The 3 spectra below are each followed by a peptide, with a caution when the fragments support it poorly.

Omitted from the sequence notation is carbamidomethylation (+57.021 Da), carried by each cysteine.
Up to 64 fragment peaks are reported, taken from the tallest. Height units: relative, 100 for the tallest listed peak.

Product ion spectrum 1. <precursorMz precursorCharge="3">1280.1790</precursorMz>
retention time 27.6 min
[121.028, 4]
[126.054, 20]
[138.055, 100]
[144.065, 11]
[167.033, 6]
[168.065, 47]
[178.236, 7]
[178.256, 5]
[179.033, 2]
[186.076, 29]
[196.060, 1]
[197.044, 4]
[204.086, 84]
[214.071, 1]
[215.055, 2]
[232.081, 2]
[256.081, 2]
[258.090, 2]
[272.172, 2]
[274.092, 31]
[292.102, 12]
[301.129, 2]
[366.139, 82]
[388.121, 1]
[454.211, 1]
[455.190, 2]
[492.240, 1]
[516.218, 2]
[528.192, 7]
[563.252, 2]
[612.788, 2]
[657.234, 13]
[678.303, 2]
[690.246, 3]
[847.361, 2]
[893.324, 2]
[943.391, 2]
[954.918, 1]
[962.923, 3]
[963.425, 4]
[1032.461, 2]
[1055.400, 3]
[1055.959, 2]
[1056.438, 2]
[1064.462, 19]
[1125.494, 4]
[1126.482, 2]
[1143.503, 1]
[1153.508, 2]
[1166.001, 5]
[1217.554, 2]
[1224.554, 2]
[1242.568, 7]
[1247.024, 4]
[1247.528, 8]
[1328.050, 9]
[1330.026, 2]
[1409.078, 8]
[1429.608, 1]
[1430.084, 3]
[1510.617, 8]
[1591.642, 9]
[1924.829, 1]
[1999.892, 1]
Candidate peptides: no peptide assigned
Precursor neutral mass: 3837.515 Da

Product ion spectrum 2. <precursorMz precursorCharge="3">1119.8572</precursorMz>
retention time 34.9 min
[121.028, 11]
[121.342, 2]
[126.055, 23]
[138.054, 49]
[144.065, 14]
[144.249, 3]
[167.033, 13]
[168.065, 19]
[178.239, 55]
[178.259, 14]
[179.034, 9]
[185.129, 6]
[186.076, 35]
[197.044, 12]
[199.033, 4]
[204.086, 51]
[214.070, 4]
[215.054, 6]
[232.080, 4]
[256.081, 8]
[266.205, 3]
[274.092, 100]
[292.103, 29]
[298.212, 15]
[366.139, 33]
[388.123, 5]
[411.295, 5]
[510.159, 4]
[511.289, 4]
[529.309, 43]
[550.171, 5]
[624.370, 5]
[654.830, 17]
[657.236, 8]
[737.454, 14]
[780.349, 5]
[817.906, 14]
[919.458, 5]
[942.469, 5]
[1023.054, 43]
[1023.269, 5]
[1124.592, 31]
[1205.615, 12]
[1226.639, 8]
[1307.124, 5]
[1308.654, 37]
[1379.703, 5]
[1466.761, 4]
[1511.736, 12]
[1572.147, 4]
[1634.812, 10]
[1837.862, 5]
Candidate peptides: not identified
Precursor neutral mass: 3356.550 Da

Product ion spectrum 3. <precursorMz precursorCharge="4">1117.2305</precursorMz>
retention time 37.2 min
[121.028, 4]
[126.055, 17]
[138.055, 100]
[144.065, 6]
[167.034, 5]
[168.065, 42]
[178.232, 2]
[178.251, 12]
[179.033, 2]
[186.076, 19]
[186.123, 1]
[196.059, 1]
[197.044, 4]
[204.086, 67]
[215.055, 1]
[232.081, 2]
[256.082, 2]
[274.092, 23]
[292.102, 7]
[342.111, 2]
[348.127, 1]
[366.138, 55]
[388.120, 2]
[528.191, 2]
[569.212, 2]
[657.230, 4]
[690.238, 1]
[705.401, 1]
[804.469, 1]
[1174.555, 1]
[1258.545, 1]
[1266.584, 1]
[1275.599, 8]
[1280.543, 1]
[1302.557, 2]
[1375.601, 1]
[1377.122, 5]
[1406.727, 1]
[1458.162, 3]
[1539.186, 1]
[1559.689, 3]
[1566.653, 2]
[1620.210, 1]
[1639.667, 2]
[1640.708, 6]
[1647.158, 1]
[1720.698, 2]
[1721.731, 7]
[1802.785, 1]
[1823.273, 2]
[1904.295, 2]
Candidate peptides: no confident match
Precursor neutral mass: 4464.893 Da

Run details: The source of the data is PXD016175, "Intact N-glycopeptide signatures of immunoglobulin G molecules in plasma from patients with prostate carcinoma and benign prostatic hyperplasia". Origin (species): Homo sapiens. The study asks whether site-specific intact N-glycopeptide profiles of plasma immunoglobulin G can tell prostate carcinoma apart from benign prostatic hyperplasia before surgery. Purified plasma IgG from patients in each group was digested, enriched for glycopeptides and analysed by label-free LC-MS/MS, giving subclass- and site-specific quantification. Digest: trypsin. Acquisition details: instrument Orbitrap Fusion Lumos, fragmentation HCD.